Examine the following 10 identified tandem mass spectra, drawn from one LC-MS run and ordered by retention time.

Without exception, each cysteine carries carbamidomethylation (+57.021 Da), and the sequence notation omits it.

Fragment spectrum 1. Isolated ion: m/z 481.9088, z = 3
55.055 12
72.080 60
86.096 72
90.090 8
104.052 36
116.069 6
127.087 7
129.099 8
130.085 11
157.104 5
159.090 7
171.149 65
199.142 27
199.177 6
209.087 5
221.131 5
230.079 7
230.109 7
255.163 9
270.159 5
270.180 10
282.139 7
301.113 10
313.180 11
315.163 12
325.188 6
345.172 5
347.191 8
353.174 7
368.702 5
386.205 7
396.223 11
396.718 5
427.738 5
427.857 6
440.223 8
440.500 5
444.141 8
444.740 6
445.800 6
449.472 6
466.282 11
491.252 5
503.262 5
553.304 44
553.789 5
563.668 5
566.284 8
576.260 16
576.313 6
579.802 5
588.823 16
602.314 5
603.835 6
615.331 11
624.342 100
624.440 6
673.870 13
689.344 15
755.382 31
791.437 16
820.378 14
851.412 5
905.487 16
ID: DRPALAMLNDAEK 90%
Calculated monoisotopic mass: 1442.7188 Da
Bond coverage: 6 of 12
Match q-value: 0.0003
Fragment assignments:
86.096	immonium L/I
104.052	immonium M
130.085	y1-NH3
301.113	NDA internal
345.172	y6^2
347.191	y3
440.223	b4
553.304	b5
576.260	y5
624.342	b6
689.344	y6
755.382	b7
820.378	y7

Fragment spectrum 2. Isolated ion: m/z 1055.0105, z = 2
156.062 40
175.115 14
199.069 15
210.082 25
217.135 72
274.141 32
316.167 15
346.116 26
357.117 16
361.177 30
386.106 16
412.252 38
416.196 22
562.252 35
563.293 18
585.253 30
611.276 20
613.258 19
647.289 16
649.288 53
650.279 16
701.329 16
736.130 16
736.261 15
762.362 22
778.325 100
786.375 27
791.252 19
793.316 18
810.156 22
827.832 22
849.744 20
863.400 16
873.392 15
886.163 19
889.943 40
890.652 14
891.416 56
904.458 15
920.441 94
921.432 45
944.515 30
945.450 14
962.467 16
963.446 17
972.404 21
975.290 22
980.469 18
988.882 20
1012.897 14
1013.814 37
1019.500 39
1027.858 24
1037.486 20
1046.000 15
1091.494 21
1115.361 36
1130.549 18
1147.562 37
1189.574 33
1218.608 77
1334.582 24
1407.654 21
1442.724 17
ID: MISTSEEIAQVGTISSNGER 90%
Calculated monoisotopic mass: 2108.0056 Da
Bond coverage: 9 of 19
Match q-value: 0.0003
Fragment assignments:
217.135	a2
361.177	y3
412.252	IAQV internal
562.252	y5
649.288	b6
762.362	y7
778.325	b7
786.375	y15-H2O^2
873.392	b8-H2O
891.416	b8
920.441	y9
962.467	b9
980.469	y19-H2O^2
1019.500	y10
1046.000	precursor-H2O^2
1130.549	y11-NH3
1147.562	y11
1189.574	b11
1218.608	y12
1442.724	b14-H2O

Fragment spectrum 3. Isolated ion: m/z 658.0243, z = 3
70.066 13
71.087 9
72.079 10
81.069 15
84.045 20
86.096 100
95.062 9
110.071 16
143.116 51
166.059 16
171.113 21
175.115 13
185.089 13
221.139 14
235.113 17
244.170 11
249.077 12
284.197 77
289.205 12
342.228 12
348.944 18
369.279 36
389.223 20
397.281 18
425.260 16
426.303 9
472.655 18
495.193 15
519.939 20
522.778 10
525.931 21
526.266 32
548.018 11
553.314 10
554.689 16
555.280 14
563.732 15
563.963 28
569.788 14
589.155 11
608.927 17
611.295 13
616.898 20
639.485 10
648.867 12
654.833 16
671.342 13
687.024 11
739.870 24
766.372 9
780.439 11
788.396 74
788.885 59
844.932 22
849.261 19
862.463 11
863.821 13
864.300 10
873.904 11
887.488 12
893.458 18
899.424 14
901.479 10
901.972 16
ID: GLLLPHTTTDQELQHLR 90%
Calculated monoisotopic mass: 1971.0538 Da
Bond coverage: 7 of 16
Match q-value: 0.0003
Fragment assignments:
70.066	immonium P
84.045	immonium E-H2O
86.096	immonium L/I
110.071	immonium H
143.116	a2
171.113	b2
284.197	b3
389.223	y6-H2O^2
397.281	b4
425.260	y3
553.314	y4
671.342	y11^2
739.870	y12^2
788.396	y13^2
844.932	y14^2
901.479	y15^2

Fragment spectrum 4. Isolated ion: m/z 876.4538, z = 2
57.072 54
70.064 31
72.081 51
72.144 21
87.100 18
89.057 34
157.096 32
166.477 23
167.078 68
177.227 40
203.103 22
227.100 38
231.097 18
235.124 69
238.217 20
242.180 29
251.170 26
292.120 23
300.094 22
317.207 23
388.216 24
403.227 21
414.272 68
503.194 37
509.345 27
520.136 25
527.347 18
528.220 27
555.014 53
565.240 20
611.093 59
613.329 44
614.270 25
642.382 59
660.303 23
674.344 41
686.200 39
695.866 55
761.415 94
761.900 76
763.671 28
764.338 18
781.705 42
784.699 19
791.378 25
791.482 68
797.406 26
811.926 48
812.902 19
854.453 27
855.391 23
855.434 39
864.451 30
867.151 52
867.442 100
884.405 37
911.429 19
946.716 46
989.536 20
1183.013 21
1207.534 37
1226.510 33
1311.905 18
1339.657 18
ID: ETPEAHVFQADLPGLK 90%
Calculated monoisotopic mass: 1750.8890 Da
Bond coverage: 7 of 15
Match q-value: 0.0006
Fragment assignments:
70.064	immonium P
72.081	immonium V
203.103	a2
231.097	b2
414.272	y4
527.347	y5
528.220	b5
642.382	y6
761.415	y14^2
811.926	y15^2
867.442	precursor-H2O^2
911.429	b8
1207.534	b11-H2O

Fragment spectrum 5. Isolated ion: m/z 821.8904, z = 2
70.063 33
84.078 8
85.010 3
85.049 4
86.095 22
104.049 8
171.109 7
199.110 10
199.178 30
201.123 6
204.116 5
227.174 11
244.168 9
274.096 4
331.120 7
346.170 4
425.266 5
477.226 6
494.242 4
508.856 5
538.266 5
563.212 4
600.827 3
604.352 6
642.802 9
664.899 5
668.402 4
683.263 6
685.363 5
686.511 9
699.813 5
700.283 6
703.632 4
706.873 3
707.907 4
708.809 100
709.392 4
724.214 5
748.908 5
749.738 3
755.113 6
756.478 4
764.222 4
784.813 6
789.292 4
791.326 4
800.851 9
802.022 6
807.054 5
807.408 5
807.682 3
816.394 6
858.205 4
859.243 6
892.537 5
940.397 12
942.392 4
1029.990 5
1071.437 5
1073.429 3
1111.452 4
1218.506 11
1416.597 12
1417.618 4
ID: IIPTFMCQGGDFTR 90%
Calculated monoisotopic mass: 1641.7643 Da
Bond coverage: 5 of 13
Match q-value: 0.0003
Fragment assignments:
70.063	immonium P
86.095	immonium L/I
199.110	PT internal
199.178	a2
227.174	b2
538.266	y4
699.813	y12-H2O^2
700.283	y12-NH3^2
708.809	y12^2
940.397	y8
1071.437	y9
1218.506	y10
1416.597	y12

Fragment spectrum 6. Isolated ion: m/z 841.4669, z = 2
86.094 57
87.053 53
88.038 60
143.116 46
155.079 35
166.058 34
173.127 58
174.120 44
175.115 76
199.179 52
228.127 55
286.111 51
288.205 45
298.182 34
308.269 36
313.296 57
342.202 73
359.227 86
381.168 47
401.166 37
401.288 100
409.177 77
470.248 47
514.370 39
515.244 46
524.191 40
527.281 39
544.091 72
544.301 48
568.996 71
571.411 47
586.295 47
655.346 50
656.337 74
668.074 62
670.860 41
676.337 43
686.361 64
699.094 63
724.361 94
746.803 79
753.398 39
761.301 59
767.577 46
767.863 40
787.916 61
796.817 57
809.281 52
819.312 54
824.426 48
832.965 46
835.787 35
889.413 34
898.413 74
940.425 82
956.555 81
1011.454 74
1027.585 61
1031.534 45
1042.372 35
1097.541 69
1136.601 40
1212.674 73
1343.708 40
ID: ILDQGQAGDNVGLLLR 98%
Calculated monoisotopic mass: 1680.9159 Da
Bond coverage: 9 of 15
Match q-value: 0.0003
Fragment assignments:
86.094	immonium L/I
199.179	a2
288.205	y2
342.202	b3
401.288	y3
514.370	y4
527.281	b5
655.346	b6
670.860	y13^2
832.965	precursor-NH3^2
898.413	b9
956.555	y9
1027.585	y10
1212.674	y12

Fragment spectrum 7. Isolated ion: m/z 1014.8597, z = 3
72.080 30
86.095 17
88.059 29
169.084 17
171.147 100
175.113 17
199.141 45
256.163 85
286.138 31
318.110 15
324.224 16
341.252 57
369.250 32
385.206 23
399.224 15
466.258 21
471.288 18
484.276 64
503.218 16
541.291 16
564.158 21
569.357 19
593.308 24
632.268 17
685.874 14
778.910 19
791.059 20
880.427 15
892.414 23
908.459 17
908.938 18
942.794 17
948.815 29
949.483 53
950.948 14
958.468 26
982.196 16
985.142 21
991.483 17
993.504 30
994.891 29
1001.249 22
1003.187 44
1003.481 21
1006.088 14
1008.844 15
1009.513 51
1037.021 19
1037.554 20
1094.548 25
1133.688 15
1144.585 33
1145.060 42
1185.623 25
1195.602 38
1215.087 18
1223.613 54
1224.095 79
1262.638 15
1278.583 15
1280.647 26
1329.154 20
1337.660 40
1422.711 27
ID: VVGIDLGTTNSAVGAMEGGKPTIVTNAEGQR 90%
Calculated monoisotopic mass: 3041.5452 Da
Bond coverage: 12 of 30
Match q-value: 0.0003
Fragment assignments:
72.080	immonium V
86.095	immonium L/I
171.147	a2
199.141	b2
256.163	b3
286.138	GID internal
318.110	MEG internal
341.252	a4
369.250	b4
385.206	VGID internal
399.224	GIDL internal
466.258	b5-H2O
484.276	b5
593.308	y11^2
685.874	y13^2
778.910	y15^2
908.459	y18^2
948.815	y29^3
949.483	y19-NH3^2
993.504	y20^2
1008.844	precursor-H2O^3
1037.021	y21^2
1144.585	y23^2
1185.623	y11
1215.087	y25-NH3^2
1223.613	y25^2
1329.154	y27-NH3^2
1337.660	y27^2
1422.711	y29^2

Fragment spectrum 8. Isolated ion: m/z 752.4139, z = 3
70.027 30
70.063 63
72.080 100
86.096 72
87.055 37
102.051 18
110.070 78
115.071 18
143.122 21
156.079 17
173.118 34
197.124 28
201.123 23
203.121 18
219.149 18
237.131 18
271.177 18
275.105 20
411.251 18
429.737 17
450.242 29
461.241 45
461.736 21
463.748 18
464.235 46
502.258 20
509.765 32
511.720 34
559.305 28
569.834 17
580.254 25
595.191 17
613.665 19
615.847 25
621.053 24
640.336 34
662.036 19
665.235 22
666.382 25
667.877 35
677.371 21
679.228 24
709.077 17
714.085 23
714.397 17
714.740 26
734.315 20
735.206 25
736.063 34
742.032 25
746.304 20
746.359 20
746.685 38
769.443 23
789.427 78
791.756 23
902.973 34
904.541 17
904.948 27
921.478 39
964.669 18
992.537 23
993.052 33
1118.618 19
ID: DRPPVEINPVIVHPLEFAGR 90%
Calculated monoisotopic mass: 2254.2222 Da
Bond coverage: 8 of 19
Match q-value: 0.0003
Fragment assignments:
70.063	immonium P
72.080	immonium V
86.096	immonium L/I
87.055	immonium N
110.070	immonium H
450.242	y4
461.241	b8^2
463.748	y8^2
509.765	b9^2
559.305	b10^2
615.847	b11^2
662.036	y18^3
667.877	y12^2
789.427	y7
921.478	b8
992.537	y18^2

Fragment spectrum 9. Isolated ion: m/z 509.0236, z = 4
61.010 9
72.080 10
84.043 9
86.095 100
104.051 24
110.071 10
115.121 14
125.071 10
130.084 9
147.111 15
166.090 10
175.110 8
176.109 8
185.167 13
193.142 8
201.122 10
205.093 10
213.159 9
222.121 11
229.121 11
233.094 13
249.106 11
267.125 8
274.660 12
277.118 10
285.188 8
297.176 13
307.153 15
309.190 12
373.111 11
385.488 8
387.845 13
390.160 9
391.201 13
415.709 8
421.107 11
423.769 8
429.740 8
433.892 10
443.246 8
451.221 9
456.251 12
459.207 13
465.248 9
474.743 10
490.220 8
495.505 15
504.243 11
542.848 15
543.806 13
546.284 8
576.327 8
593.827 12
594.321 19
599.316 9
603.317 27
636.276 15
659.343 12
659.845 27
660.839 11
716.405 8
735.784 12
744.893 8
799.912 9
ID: FGIVEGLMTTVHSITATQK 90%
Calculated monoisotopic mass: 2032.0663 Da
Bond coverage: 8 of 18
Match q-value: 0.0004
Fragment assignments:
72.080	immonium V
84.043	immonium E-H2O
86.095	immonium L/I
104.051	immonium M
110.071	immonium H
147.111	y1
205.093	b2
274.660	y5^2
443.246	y8^2
546.284	b5
593.827	y11^2
603.317	b6
659.343	y12^2
716.405	b7
799.912	y15-H2O^2

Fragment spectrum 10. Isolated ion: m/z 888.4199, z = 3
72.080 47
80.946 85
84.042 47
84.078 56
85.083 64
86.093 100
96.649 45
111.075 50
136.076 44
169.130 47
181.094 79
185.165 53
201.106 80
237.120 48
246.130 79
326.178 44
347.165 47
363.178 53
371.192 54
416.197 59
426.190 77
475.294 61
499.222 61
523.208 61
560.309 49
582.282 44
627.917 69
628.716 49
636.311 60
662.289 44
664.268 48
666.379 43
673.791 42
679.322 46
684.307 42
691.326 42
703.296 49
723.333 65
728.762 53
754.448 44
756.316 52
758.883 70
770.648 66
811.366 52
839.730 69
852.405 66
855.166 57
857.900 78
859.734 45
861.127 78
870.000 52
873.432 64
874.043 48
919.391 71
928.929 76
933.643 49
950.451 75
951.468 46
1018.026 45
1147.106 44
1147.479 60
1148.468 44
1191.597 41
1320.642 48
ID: YTYAYQEPMPVEQLVQSLCDTK 90%
Calculated monoisotopic mass: 2662.2295 Da
Bond coverage: 10 of 21
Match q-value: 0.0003
Fragment assignments:
72.080	immonium V
86.093	immonium L/I
136.076	immonium Y
237.120	a2
371.192	EQL internal
499.222	b4
523.208	y4
636.311	y5
662.289	b5
666.379	PVEQLV internal
723.333	y6
758.883	y13^2
919.391	b7
928.929	y16-NH3^2
950.451	y8
1147.479	b9
1191.597	y10
1320.642	y11

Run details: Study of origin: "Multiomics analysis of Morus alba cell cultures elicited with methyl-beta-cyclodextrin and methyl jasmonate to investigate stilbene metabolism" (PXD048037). Sample species: Morus alba. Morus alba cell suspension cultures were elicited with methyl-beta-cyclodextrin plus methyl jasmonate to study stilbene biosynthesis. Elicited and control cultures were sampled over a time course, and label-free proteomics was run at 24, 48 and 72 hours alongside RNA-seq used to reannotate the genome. Recorded for this sample: material: suspension culture cells; extract: total protein, phenol extraction, tryptic digest. The protease here was trypsin. The mass spectrometer used was 6550 iFunnel Q-TOF LC/MS, with CID as the fragmentation method.